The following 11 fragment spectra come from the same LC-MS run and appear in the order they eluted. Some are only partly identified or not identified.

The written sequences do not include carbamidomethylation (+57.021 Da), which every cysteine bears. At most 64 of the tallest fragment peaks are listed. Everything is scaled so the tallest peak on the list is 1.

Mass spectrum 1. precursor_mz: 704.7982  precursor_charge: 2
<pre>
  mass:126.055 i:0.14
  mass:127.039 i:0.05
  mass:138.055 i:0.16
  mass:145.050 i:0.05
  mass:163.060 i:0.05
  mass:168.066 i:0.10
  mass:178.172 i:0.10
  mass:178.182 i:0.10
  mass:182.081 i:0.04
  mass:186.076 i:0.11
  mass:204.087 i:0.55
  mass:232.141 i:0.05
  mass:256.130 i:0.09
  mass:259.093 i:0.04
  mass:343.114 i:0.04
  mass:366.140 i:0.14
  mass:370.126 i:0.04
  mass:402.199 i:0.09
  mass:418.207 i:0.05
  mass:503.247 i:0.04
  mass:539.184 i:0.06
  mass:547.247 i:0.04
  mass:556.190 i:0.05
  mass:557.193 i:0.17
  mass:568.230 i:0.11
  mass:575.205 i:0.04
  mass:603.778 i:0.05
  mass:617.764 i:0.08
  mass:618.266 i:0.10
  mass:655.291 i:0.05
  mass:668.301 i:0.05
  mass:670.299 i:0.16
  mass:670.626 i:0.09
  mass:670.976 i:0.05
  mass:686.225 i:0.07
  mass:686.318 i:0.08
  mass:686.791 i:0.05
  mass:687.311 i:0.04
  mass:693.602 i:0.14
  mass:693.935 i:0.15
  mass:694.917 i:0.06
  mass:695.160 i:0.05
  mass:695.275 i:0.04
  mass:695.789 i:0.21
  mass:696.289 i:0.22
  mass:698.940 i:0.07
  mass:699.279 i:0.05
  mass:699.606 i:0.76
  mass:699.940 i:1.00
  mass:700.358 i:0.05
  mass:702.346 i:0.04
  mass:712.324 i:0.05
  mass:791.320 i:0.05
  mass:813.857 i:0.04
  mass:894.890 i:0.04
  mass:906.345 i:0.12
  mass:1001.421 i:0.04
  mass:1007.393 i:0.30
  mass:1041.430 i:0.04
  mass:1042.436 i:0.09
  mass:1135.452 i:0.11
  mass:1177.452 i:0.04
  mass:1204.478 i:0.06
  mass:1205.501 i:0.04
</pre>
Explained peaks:
232.141: y2 +GR
418.207: y4 +GE
547.247: y5 +E
791.320: y7 +DE
906.345: y8 +D
1007.393: y9 +T
1135.452: y10 +Q
568.230: y10 2+
617.764: y11 2+ +V
402.199: b4
503.247: b5 +T
1177.452: b11
256.130: b3-H2O
695.789: precursor-H2O 2+
696.289: precursor-NH3 2+
618.266: y11 2+ iso1
Possible identities:
1. SSVQTDDEEGEGR (0.99)
Modifications: none | Intensity explained: 23%

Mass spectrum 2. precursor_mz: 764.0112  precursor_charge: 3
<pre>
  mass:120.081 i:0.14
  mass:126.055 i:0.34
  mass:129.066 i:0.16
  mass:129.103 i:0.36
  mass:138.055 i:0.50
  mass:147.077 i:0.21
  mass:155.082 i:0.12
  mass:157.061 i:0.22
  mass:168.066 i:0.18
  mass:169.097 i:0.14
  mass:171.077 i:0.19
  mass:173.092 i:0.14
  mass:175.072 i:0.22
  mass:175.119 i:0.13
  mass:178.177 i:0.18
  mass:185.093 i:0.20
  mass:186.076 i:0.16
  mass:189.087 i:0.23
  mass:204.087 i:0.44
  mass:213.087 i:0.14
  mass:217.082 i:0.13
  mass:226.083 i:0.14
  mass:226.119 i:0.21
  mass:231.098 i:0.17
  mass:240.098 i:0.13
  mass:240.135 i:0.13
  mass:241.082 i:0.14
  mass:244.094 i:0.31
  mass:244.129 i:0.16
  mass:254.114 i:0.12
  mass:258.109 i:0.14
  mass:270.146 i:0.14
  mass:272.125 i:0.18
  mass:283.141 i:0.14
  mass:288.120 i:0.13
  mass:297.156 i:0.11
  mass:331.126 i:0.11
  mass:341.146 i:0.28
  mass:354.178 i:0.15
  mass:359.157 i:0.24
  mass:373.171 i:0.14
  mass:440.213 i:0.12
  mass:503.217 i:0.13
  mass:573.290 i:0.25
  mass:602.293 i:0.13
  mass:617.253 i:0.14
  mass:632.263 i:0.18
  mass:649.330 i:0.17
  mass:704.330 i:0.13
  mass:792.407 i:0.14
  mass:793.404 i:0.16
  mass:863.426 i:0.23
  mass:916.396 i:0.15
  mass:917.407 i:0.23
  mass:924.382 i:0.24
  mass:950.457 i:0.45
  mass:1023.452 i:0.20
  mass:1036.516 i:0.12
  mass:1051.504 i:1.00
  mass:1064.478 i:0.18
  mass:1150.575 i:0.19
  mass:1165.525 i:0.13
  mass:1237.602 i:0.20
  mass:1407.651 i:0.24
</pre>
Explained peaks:
924.382: y9
1023.452: y10 +V
1407.651: y14
704.330: y14 2+
175.072: b2 +SS
258.109: y3-H2O
157.061: b2-H2O
244.094: b3-H2O
331.126: b4-H2O
147.077: a2
Possible identities:
1. SSSSTTASSSPSTVVHSAHSEAAD (0.60)

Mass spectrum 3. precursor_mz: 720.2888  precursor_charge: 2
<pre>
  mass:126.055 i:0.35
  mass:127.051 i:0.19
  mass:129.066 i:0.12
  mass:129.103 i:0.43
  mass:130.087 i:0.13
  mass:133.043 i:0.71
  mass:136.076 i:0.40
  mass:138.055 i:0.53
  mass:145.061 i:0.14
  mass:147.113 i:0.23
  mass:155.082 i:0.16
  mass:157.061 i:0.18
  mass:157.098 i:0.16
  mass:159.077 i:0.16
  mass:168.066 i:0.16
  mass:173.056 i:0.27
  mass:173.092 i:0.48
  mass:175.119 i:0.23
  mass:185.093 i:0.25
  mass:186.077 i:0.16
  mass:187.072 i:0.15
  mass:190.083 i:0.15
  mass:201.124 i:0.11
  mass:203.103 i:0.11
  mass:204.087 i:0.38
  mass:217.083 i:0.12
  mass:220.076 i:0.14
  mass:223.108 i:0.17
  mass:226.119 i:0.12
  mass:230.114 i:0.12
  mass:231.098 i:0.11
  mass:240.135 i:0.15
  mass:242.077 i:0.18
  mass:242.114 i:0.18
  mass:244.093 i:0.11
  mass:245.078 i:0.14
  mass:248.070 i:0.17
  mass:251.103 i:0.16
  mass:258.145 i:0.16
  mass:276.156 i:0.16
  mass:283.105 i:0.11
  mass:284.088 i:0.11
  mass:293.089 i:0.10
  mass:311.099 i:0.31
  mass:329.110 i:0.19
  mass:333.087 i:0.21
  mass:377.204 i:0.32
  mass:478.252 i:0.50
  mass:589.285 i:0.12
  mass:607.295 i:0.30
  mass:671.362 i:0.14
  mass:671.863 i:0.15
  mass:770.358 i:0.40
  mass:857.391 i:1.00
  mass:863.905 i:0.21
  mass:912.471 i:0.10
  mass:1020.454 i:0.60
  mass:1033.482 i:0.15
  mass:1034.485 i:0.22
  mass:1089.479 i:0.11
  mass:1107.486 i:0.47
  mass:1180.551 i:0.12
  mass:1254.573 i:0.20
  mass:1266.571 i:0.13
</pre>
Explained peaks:
147.113: y1 +K
276.156: y2 +E
377.204: y3 +T
478.252: y4 +T
607.295: y5 +E
770.358: y6 +Y
857.391: y7 +S
1020.454: y8 +Y
1107.486: y9 +S
173.056: b2 +GD
333.087: b3 +C
129.103: y1-H2O
130.087: y1-NH3
258.145: y2-H2O
589.285: y5-H2O
1089.479: y9-H2O
145.061: a2
133.043: Imm-C(cam)
136.076: Imm-Y
Possible identities:
1. GDCSYSYETTEK (0.99)
Modifications: only the fixed ones | Intensity explained: 45%

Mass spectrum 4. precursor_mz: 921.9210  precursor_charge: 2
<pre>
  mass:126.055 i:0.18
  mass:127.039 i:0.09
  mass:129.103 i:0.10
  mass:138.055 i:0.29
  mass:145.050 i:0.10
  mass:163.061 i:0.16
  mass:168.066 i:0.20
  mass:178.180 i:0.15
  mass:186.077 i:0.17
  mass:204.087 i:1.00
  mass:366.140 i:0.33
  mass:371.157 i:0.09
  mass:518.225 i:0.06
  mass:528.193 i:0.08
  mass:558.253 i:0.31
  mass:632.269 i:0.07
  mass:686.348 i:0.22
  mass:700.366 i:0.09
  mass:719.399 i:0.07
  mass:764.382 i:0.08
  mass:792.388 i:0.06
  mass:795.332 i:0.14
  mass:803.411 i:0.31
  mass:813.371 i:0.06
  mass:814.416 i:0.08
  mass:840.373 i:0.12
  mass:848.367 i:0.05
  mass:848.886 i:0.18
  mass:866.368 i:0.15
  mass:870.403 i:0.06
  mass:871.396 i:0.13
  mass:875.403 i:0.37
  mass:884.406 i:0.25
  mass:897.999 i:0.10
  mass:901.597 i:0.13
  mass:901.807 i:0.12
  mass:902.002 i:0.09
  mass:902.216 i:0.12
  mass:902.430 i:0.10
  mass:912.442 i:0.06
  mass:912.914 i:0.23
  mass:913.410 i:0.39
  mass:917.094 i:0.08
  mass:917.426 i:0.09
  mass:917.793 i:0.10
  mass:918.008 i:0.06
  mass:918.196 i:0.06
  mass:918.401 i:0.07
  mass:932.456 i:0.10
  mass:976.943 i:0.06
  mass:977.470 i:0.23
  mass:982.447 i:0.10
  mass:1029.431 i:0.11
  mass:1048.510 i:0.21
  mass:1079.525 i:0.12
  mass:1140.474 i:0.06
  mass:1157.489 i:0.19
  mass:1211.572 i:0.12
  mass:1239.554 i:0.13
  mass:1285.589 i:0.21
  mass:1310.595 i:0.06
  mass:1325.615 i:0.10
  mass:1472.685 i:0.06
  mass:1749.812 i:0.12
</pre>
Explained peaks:
558.253: y6
686.348: y7 +K
977.470: y9 +YQ
1048.510: y10 +A
1211.572: y11 +Y
1325.615: y12 +N
1472.685: y13 +F
871.396: y16 2+ +PGD
371.157: b4
518.225: b5 +F
632.269: b6 +N
795.332: b7 +Y
866.368: b8 +A
1029.431: b9 +Y
1157.489: b10 +Q
1285.589: b11 +K
813.371: b14 2+ +PEN
848.886: b15 2+ +A
884.406: b16 2+ +A
848.367: b8-H2O
1140.474: b10-NH3
840.373: b15-NH3 2+
875.403: b16-H2O 2+
912.914: precursor-H2O 2+
913.410: precursor-NH3 2+
Possible identities:
1. TPGDFNYAYQKPENAAG (0.99)
Modifications: none | Intensity explained: 43%

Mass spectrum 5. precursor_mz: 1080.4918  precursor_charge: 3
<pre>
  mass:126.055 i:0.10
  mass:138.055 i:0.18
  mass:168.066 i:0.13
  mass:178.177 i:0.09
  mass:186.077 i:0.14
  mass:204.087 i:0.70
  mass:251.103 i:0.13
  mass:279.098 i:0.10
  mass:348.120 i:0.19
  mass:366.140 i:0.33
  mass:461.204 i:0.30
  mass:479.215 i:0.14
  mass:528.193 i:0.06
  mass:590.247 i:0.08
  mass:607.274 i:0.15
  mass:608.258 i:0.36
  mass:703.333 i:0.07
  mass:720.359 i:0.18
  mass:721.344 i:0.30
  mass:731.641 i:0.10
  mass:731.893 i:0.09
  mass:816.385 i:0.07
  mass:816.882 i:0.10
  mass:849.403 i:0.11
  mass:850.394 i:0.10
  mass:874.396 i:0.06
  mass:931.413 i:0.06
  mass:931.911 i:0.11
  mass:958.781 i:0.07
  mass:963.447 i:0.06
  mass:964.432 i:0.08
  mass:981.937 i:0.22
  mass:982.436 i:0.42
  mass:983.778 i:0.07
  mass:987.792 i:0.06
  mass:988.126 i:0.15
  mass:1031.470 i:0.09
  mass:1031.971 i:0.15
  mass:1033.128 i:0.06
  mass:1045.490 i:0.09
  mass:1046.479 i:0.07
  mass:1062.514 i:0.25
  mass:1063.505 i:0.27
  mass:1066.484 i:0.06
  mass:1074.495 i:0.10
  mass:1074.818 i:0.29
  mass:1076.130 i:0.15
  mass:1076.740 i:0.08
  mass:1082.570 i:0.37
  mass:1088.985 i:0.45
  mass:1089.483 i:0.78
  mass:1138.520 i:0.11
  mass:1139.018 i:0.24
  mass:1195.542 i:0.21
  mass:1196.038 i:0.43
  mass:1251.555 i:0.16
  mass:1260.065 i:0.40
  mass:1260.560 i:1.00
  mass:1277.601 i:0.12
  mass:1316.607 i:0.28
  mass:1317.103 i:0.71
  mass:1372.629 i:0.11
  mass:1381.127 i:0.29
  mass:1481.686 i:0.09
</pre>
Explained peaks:
816.882: y14 2+
874.396: y15 2+ +D
931.911: y16 2+ +D
982.436: y17 2+ +T
1031.971: y18 2+ +V
1089.483: y19 2+ +D
1139.018: y20 2+ +V
1196.038: y21 2+ +N
1260.065: y22 2+ +Q
1316.607: y23 2+ +I
1381.127: y24 2+ +Q(deam)
958.781: y25 3+ +L
987.792: y26 3+ +S
279.098: b2 +DY
479.215: b4 +SL
608.258: b5 +Q(deam)
721.344: b6 +I
849.403: b7 +Q
963.447: b8 +N
1062.514: b9 +V
1251.555: y22-NH3 2+
1372.629: y24-NH3 2+
348.120: b3-H2O
461.204: b4-H2O
590.247: b5-H2O
703.333: b6-H2O
1045.490: b9-NH3
251.103: a2
1074.495: precursor-H2O 3+
1074.818: precursor-NH3 3+
988.126: y26 3+ iso1
1260.560: y22 2+ iso1
1317.103: y23 2+ iso1
Possible identities:
1. DYSLQ(deam)IQNVDVTDDGPYTCSVQ(deam)TQHTPR (0.30)
2. DYSLQ(deam)IQNVDVTDDGPYTCSVQTQ(deam)HTPR (0.25)
3. DYSLQIQ(deam)NVDVTDDGPYTCSVQ(deam)TQHTPR (0.15)
4. DYSLQIQ(deam)NVDVTDDGPYTCSVQTQ(deam)HTPR (0.15)
The site of the modification is ambiguous.

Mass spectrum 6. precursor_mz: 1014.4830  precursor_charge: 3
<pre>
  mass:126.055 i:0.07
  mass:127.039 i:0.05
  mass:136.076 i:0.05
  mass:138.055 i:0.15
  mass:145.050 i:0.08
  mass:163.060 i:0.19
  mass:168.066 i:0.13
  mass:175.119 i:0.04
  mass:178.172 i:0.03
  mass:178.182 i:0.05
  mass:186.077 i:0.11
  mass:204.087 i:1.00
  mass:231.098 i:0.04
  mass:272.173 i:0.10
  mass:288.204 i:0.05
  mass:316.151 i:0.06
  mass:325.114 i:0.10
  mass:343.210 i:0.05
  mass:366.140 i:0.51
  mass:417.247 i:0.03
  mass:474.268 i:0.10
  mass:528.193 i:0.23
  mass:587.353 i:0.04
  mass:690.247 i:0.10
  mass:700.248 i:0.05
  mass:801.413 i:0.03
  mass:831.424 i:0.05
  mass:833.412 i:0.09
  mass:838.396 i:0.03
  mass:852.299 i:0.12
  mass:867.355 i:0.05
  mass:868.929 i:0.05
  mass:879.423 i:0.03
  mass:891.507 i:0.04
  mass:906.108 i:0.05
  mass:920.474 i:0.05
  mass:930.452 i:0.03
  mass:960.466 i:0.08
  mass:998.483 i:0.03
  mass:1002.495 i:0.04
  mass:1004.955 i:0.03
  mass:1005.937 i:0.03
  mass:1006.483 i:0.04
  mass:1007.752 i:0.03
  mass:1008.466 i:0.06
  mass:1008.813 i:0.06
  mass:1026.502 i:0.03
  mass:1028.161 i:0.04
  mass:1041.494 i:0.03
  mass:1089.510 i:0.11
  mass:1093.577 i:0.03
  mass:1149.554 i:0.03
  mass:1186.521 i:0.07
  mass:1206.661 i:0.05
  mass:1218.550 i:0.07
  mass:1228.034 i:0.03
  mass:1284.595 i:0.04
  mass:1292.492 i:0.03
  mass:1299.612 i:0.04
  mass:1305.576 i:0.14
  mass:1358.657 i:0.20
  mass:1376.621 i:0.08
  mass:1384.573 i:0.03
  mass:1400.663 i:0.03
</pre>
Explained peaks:
175.119: y1 +R
288.204: y2 +L
417.247: y3 +E
474.268: y4 +G
587.353: y5 +L
831.424: y7 +DE
960.466: y8 +E
1089.510: y9 +E
1218.550: y10 +E
1305.576: y11 +S
1376.621: y12 +A
891.507: b8
1093.577: b10 +SN(deam)
1206.661: b11 +L
833.412: b15 2+
868.929: b16 2+ +A
1041.494: b19 2+ +SEE
1228.034: b22 2+ +EDE
1284.595: b23 2+ +L
1008.813: precursor-NH3 3+
316.151: internal ISN(deam)
Possible identities:
1. AVQHLQTISN(deam)LSENQ(deam)ASEEEDELGELR (0.50)
2. AVQHLQTISN(deam)LSEN(deam)QASEEEDELGELR (0.30)
3. AVQHLQ(deam)TISNLSENQ(deam)ASEEEDELGELR (0.05)
The site of the modification is ambiguous.

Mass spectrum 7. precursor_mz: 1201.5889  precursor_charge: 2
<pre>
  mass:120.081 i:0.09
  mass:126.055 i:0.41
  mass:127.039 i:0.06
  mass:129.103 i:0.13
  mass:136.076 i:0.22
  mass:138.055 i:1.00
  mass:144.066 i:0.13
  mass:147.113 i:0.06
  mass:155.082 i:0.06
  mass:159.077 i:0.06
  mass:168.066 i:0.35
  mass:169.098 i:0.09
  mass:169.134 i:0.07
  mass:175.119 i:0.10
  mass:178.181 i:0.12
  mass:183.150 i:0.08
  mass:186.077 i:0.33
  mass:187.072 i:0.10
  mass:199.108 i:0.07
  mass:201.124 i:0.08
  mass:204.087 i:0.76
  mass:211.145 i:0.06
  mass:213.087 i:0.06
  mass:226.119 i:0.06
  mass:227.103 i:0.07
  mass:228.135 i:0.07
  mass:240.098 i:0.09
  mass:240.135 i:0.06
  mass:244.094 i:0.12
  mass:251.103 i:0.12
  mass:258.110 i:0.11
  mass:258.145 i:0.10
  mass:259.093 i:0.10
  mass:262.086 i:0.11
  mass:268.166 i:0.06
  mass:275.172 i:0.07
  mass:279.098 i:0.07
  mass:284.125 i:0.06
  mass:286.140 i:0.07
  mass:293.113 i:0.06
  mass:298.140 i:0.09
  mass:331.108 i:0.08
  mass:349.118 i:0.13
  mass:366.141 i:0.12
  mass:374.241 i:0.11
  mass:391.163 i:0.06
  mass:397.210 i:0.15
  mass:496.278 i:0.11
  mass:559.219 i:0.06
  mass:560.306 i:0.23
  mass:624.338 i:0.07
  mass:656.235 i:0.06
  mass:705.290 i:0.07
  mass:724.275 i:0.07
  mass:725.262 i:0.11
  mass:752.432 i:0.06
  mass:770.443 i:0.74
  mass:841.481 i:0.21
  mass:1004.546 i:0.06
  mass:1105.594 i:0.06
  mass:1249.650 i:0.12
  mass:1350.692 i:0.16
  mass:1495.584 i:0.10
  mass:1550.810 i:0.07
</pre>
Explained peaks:
147.113: y1 +K
275.172: y2 +Q
374.241: y3 +V
560.306: y5 +GE
770.443: y7 +PI
841.481: y8 +A
1004.546: y9 +Y
1105.594: y10 +T
1249.650: y12 +GS
1350.692: y13 +T
1550.810: y15 +SI
262.086: b2 +TC
349.118: b3 +S
705.290: b6 +LNE
129.103: y1-H2O
258.145: y2-NH3
752.432: y7-H2O
331.108: b3-H2O
559.219: b5-NH3
268.166: internal PIG
286.140: internal GEV
391.163: internal NEF
397.210: internal PIGE
496.278: internal PIGEV
624.338: internal PIGEVQ
120.081: Imm-F
136.076: Imm-Y
Possible identities:
1. TCSLNEFSITGSTYAPIGEVQK (0.99)
Modifications: only the fixed ones | Intensity explained: 39%

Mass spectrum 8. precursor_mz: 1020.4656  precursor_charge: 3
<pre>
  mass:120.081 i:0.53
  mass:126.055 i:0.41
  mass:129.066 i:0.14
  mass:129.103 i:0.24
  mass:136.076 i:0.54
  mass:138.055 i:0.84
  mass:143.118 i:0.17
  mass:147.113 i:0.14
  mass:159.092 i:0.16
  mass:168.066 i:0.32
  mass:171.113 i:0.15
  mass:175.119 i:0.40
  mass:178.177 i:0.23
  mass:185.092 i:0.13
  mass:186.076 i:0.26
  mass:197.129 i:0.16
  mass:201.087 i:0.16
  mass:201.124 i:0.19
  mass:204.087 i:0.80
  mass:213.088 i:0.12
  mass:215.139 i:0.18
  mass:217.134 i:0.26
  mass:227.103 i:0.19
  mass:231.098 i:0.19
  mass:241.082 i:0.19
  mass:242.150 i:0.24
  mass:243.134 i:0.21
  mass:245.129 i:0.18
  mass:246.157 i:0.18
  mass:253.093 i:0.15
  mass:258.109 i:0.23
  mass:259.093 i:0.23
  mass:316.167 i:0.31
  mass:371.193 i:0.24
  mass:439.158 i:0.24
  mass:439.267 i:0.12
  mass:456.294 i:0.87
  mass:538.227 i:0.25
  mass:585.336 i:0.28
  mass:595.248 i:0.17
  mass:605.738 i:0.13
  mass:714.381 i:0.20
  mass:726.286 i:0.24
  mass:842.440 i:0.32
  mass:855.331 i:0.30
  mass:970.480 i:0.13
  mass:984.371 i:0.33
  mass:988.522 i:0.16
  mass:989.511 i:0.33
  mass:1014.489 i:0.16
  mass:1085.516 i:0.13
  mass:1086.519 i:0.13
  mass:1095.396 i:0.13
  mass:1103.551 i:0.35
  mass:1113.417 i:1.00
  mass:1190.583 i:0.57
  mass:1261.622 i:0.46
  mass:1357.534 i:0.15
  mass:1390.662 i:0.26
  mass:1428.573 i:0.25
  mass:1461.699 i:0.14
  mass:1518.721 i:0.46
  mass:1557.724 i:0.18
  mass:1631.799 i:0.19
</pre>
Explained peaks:
175.119: y1 +R
246.157: y2 +A
456.294: y4 +PI
585.336: y5 +E
714.381: y6 +Q(deam)
842.440: y7 +Q
989.511: y8 +F
1103.551: y9 +N
1190.583: y10 +S
1261.622: y11 +A
1390.662: y12 +E
1461.699: y13 +A
1518.721: y14 +G
1631.799: y15 +L
253.093: b2 +DH
439.158: b4 +GE
538.227: b5 +V
595.248: b6 +G
726.286: b7 +M
855.331: b8 +E
984.371: b9 +E
1113.417: b10 +E
605.738: b11 2+ +P
1357.534: b12 +F
1428.573: b13 +A
439.267: y4-NH3
1086.519: y9-NH3
129.066: internal GA
143.118: internal LG-CO
171.113: internal LG
201.087: internal AE
217.134: internal PF-CO
227.103: internal EP
231.098: internal EE-CO
241.082: internal EE-H2O
242.150: internal ALG
245.129: internal PF
258.109: internal QQ(deam)
259.093: internal EE
316.167: internal PFA
371.193: internal LGAE
120.081: Imm-F
Possible identities:
1. DHGEVGMEEEPFALGAEASNFQQ(deam)EPIAR (0.95)
Modifications: deamidation on Q23 | Intensity explained: 67%

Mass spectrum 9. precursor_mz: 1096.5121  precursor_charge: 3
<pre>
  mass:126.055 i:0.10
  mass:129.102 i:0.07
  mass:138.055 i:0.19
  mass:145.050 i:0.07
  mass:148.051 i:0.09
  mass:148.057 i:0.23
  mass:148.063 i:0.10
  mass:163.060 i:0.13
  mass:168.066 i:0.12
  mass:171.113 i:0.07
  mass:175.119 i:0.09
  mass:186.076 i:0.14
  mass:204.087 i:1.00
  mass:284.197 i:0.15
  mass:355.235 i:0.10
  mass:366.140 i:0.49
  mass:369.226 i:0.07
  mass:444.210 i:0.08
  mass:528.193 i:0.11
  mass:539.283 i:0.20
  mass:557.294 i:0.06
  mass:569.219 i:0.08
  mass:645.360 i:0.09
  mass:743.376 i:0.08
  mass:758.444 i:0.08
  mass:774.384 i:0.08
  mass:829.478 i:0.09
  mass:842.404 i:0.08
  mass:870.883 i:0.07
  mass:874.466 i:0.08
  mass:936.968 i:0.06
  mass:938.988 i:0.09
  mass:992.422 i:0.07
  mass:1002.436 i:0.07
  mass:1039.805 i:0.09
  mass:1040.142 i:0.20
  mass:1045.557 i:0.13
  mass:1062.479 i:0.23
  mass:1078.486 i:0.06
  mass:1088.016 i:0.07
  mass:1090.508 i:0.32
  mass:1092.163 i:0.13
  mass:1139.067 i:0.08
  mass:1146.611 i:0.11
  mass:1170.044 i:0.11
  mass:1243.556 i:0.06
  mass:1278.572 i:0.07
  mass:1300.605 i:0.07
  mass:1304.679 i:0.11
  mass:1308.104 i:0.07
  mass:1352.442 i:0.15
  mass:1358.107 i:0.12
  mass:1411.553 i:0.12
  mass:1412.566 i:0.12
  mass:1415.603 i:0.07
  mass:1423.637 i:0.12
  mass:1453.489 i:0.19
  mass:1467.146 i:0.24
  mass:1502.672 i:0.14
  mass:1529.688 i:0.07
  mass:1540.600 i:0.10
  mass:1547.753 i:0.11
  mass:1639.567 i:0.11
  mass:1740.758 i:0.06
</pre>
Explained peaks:
175.119: y1 +R
1300.605: y24 2+
1358.107: y25 2+ +D
1423.637: y26 2+ +M
1467.146: y27 2+ +S
1502.672: y28 2+ +A
1039.805: y29 3+ +L
171.113: b2 +AV
284.197: b3 +L
355.235: b4 +A
1078.486: b21 2+
1170.044: y22-H2O 2+
1090.508: precursor-H2O 3+
1040.142: y29 3+ iso1
Possible identities:
1. AVLASMDNENM(ox)HTPDIGGQGTTSEAIQ(deam)DVIR (0.30)
2. AVLASMDNENM(ox)HTPDIGGQ(deam)GTTSEAIQDVIR (0.25)
3. AVLASMDN(deam)ENM(ox)HTPDIGGQGTTSEAIQDVIR (0.15)
4. AVLASMDNEN(deam)M(ox)HTPDIGGQGTTSEAIQDVIR (0.15)
The site of the modification is ambiguous.

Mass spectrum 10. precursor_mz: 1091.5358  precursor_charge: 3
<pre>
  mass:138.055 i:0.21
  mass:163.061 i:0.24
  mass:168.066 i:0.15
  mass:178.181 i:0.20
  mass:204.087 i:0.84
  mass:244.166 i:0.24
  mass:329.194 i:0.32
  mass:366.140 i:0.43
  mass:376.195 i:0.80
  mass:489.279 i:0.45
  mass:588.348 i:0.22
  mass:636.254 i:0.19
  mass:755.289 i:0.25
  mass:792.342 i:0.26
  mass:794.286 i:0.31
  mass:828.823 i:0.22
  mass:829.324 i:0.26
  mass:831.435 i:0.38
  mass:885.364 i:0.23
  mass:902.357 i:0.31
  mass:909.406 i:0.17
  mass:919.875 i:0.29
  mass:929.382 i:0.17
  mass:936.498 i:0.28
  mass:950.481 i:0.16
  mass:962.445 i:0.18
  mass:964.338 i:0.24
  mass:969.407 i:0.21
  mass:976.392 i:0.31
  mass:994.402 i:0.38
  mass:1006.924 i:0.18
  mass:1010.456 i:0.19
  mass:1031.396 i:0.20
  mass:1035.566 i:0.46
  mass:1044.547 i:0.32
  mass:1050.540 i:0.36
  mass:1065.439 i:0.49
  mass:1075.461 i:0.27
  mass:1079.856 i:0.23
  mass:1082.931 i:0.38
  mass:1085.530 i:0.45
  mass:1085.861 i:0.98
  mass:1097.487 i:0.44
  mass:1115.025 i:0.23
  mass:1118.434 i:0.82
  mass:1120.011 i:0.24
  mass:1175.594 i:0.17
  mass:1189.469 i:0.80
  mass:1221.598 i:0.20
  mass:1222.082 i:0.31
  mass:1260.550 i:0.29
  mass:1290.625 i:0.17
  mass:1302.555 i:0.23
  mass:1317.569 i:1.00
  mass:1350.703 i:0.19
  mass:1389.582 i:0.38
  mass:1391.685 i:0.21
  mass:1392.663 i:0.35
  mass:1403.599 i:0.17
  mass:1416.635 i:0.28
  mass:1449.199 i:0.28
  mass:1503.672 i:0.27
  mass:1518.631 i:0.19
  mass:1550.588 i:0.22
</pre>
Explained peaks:
376.195: y3 +SNR
489.279: y4 +I
588.348: y5 +V
831.435: y7 +NE
1044.547: y9 +NV
1175.594: y10 +M
1290.625: y11 +N(deam)
936.498: b8
1035.566: b9 +V
1350.703: b11 +WQ(deam)
1115.025: b20 2+
1392.663: b25 2+
1449.199: b26 2+ +I
1085.530: precursor-H2O 3+
1085.861: precursor-NH3 3+
Possible identities:
1. LNDHFPLVVWQ(deam)TGSGTQTN(deam)MNVNEVISNR (0.55)
2. LNDHFPLVVWQTGSGTQ(deam)TN(deam)MNVNEVISNR (0.20)
3. LNDHFPLVVWQ(deam)TGSGTQTNMNVNEVISNR isolated at M+1 (0.10)

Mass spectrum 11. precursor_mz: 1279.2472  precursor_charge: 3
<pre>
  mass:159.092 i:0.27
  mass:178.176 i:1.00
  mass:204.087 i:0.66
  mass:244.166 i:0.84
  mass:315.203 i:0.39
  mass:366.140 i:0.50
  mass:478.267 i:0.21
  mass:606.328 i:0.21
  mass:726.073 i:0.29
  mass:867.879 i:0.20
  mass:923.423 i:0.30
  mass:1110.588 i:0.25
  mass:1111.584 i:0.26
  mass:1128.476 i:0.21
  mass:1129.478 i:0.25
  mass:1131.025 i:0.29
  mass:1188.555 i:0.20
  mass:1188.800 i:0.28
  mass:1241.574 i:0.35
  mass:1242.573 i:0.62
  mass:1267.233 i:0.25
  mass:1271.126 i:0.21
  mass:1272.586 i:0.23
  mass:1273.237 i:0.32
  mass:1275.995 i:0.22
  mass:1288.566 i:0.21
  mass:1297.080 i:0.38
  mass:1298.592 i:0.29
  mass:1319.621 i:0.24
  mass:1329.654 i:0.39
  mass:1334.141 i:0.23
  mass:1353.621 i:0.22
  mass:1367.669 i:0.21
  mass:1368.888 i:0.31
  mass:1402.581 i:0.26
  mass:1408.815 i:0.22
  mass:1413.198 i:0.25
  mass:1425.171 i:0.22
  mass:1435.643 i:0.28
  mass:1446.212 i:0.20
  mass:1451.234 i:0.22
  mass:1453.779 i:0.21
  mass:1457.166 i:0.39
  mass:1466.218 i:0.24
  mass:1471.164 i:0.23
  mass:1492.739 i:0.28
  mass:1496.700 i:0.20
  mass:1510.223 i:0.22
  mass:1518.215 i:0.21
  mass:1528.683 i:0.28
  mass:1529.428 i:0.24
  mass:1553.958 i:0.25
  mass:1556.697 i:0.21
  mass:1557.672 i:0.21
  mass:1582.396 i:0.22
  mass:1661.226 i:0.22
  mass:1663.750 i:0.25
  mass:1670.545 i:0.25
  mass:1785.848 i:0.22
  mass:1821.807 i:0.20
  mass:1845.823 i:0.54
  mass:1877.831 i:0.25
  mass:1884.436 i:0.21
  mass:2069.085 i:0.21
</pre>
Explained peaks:
244.166: y2 +PK
315.203: y3 +A
478.267: y4 +Y
606.328: y5 +Q
1110.588: y9
1353.621: y24 2+
1129.478: b10
1273.237: precursor-NH3 3+
1111.584: y9 iso1
Possible identities:
1. SIQ(deam)YTDAGEYVCTASNTIGQDSQSM(ox)YLEVQYAPK isolated at M+1 (0.55)

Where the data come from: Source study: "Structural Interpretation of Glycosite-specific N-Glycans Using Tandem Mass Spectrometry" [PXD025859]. Peptides were generated by digestion with trypsin. These are HCD spectra acquired on Orbitrap Fusion Lumos.